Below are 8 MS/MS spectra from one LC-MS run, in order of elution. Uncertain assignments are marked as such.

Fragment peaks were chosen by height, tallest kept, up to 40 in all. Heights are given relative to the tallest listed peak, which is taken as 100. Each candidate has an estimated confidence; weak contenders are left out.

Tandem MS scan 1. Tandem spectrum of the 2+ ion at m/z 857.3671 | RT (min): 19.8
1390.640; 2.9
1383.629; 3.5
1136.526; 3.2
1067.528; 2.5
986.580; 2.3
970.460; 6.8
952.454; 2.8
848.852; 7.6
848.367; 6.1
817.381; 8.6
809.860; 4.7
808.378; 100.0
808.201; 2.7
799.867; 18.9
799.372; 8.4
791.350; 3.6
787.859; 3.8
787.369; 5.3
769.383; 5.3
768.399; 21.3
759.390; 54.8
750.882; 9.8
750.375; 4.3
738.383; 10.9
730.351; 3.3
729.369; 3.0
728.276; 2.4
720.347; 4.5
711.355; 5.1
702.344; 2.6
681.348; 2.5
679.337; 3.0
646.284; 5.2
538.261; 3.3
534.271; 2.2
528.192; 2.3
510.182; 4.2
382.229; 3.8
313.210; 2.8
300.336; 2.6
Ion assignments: b2 313.21, b3-H3PO4 382.23, b5-H3PO4 646.28, y8-H2O 711.36, y8 729.37, y9-NH3 799.37, precursor-H3PO4++ 808.38, precursor-H2O++ 848.37, precursor-NH3++ 848.85, y11-H2O 952.45, y11 970.46, y13-H3PO4 1136.53
Peptide: RRS[Phospho]PS[Phospho]PGSQGPAGSGR, probability 0.90
PTMs: phosphorylation on S3 and phosphorylation on S5
Cleavages seen: 3 of 15
Residues the ladder does not order: S3-S5, P6-S8, Q9-R16

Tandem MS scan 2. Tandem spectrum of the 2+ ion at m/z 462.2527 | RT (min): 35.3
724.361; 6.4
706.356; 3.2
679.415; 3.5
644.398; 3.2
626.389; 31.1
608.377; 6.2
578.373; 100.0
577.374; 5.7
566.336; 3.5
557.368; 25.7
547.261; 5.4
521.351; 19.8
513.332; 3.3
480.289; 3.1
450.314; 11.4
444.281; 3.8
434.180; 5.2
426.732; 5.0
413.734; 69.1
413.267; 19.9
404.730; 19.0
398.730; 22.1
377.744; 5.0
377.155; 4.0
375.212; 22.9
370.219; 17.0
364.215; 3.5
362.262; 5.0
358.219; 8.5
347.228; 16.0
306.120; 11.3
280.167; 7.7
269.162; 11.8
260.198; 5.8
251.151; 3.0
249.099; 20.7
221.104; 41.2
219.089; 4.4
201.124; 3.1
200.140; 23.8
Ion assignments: b2 200.14, y2 260.20, b3-H3PO4 269.16, y3 347.23, y7-H3PO4++ 377.74, precursor-H3PO4++ 413.27, y7++ 426.73, y5 557.37, b6-H3PO4 566.34, y6-H3PO4 626.39, b7-H3PO4 679.42, y6-H2O 706.36, y6 724.36
Peptide: AKS[Phospho]PISLK, probability 0.99
PTMs: phosphorylation on S3
Cleavages seen: 5 of 7
Residues the ladder does not order: P4-I5, L7-K8

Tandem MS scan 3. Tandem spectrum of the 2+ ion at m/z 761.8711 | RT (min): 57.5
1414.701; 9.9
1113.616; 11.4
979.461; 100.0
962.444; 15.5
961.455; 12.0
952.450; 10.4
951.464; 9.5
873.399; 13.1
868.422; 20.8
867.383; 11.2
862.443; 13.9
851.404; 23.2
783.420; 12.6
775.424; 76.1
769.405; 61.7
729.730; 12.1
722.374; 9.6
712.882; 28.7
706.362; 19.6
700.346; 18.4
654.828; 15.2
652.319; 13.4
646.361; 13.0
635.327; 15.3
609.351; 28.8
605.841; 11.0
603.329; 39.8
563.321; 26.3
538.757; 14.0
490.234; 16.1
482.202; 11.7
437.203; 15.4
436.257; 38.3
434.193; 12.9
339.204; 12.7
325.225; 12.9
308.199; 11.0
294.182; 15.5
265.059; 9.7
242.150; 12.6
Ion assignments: y2 294.18, y5 563.32, y6-H3PO4 646.36, precursor-H3PO4++ 712.88, y7-H3PO4 783.42, b8-H3PO4 862.44
Peptide: LSEQLAHT[Phospho]PTAFK, probability 0.85; else other, probability 0.15
PTMs: phosphorylation on T8
Cleavages seen: 2 of 12
Residues the ladder does not order: L1-T8, P9-A11, F12-K13

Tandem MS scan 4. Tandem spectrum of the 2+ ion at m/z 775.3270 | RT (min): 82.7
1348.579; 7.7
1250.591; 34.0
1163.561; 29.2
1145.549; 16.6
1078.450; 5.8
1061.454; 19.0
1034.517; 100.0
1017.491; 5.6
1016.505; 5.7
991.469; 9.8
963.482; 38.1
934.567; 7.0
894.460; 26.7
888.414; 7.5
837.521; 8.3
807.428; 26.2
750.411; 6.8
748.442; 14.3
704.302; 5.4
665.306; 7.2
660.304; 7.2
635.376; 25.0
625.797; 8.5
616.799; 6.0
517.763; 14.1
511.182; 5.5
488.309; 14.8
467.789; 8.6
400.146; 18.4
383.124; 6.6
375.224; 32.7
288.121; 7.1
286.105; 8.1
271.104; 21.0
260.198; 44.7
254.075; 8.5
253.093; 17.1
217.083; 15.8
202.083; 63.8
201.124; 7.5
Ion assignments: b2 202.08, internal SE 217.08, y2 260.20, b3-H2O 271.10, internal SEA 288.12, y3 375.22, b4-H2O 400.15, y4 488.31, y10-H3PO4++ 517.76, y12-H3PO4++ 625.80, y5 635.38, y6 750.41, y7 807.43, y8 894.46, y9-H3PO4 963.48, y10-H3PO4 1034.52, y9 1061.45, y11-H3PO4 1163.56, y12-H3PO4 1250.59, y12 1348.58
Peptide: NSSEAS[Phospho]SGDFLDLK, probability 0.98
PTMs: phosphorylation on S6
Cleavages seen: 9 of 13
Residues the ladder does not order: N1-S2, S3-A5, L13-K14

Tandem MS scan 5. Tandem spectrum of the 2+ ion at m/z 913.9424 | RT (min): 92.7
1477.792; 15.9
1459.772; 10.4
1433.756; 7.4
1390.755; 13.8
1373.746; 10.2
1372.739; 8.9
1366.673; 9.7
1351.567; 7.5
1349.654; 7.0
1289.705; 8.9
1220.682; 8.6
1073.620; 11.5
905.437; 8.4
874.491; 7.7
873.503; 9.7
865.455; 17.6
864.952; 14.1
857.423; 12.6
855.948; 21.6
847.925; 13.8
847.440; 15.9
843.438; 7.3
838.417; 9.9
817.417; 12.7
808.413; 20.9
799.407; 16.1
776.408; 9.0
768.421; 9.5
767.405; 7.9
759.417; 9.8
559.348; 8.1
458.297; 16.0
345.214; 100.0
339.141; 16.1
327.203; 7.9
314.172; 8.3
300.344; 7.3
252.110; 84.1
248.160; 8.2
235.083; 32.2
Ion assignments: b2-NH3 235.08, y2 248.16, b2 252.11, y3-H2O 327.20, b3 339.14, y3 345.21, y4 458.30, y5 559.35, precursor-H3PO4++ 864.95, precursor-H3PO4++ M+1 865.46, y8 873.50, y10 1073.62, y11 1220.68, y12-H3PO4 1289.71, b12-H2O 1351.57, y13-H3PO4 1390.76, y14-H3PO4 1477.79
Peptide: NHSTS[Phospho]FSLSNLTLPTK, probability 0.80; else NHST[Phospho]SFSLSNLTLPTK, probability 0.15

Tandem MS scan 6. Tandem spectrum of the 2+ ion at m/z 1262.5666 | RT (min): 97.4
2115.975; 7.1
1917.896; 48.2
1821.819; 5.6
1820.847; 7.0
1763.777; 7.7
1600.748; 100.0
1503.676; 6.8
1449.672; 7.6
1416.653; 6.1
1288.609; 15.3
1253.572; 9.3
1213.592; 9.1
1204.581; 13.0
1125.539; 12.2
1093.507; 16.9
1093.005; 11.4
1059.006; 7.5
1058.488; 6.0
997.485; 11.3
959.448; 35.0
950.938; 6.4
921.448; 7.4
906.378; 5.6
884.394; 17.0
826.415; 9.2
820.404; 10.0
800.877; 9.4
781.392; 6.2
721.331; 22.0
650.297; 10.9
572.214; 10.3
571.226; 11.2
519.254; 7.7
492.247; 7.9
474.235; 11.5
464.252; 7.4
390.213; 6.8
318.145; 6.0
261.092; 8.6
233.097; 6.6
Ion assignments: internal ME-CO 233.10, internal ME 261.09, internal PGY 318.15, y3 390.21, y4 519.25, y5 650.30, y6 721.33, y13++ 800.88, b8-H3PO4 826.42, y7 884.39, b8-H2O 906.38, y16-NH3++ 950.94, y16++ 959.45, y8 997.49, y18++ 1058.49, y19-H3PO4++ 1093.01, y19-H3PO4++ M+1 1093.51, y9 1125.54, precursor-H3PO4++ 1213.59, precursor-H2O++ 1253.57, y10 1288.61, y11 1416.65, y12 1503.68, y13 1600.75, y14 1763.78, y15 1820.85, y16 1917.90, y18 2115.98
Peptide: QLS[Phospho]PTPGYPSQYQLYAMENTR, probability 0.98
PTMs: phosphorylation on S3
Cleavages seen: 15 of 20
Residues the ladder does not order: Q1-S3, P4-T5, N19-R21

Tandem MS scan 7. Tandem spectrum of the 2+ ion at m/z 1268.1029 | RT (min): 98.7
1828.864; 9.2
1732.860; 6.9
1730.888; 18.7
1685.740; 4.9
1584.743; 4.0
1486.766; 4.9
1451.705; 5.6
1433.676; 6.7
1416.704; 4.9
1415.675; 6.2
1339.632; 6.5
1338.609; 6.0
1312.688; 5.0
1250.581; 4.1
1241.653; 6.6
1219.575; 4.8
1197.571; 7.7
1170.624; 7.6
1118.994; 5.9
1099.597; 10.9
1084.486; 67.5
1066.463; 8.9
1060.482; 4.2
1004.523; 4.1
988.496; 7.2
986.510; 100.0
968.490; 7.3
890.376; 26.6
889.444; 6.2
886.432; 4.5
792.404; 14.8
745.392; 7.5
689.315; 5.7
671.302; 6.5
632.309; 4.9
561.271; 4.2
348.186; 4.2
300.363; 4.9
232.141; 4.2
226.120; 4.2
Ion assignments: y2 232.14, internal PFSSAA 561.27, b8-H2O 689.32, y8-H3PO4 792.40, y9-H3PO4 889.44, y8 890.38, y10-H3PO4 986.51, y10-H2O 1066.46, y10 1084.49, y11-H3PO4 1099.60, y12-H3PO4 1170.62, y11 1197.57, y13-H3PO4 1241.65, y12-H2O 1250.58, y14-H3PO4 1312.69, b15 1338.61, y13 1339.63, b16-H2O 1433.68, b16 1451.71, y16-H3PO4 1486.77, y16 1584.74, y18-H3PO4 1730.89, y18 1828.86
Peptide: VSSSSGTTPFSSAAALPPGSYAS[Phospho]LGR, probability 0.55; else VSSSSGTTPFSSAAALPPGS[Phospho]YASLGR, probability 0.30

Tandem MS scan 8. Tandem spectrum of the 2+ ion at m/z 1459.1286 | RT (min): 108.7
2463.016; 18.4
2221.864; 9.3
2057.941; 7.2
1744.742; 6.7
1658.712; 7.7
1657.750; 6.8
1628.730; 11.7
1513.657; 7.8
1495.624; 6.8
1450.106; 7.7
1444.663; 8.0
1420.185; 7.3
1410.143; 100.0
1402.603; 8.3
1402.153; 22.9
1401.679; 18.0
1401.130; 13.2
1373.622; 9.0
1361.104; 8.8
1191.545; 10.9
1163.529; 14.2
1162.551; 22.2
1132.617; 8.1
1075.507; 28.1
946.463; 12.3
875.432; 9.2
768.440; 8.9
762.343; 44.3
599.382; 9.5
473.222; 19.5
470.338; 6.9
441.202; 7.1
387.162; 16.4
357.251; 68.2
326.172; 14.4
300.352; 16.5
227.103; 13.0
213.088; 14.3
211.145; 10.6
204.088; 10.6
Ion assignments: internal IP 211.15, y3 357.25, b3 387.16, y4 470.34, y5 599.38, b6 762.34, b7 875.43, b8 946.46, b9 1075.51, b10 1162.55, y10 1191.55, b12 1373.62, precursor-H3PO4++ 1410.14, b13 1444.66, precursor-H2O++ 1450.11, b15-H3PO4 1628.73, y15-H3PO4 1657.75, y16-H3PO4 1744.74, y19-H3PO4 2057.94, b22-H3PO4 2463.02
Peptide: RDDFLDLAESPNAS[Phospho]DTEC[Carbamidomethyl]SDEIPLK, probability 0.95
PTMs: phosphorylation on S14 and carbamidomethylation on C18
Cleavages seen: 12 of 24
Residues the ladder does not order: R1-D3, F4-D6, P11-N12, S14-D15, T16-D20, P23-K25

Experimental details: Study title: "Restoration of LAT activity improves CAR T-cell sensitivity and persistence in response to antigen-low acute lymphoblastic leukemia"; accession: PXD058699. The sample comes from Homo sapiens. Sample conditions: strain: Jurkat (CD22BBz CAR clone) co-incubated with NALM6; material: cells; time: 15 min co-incubation; extract: phosphopeptides (TiO2 and Fe-NTA enrichment); fraction: high pH fraction 11. Protease: trypsin. MS/MS on Q Exactive HF-X, fragmentation by HCD.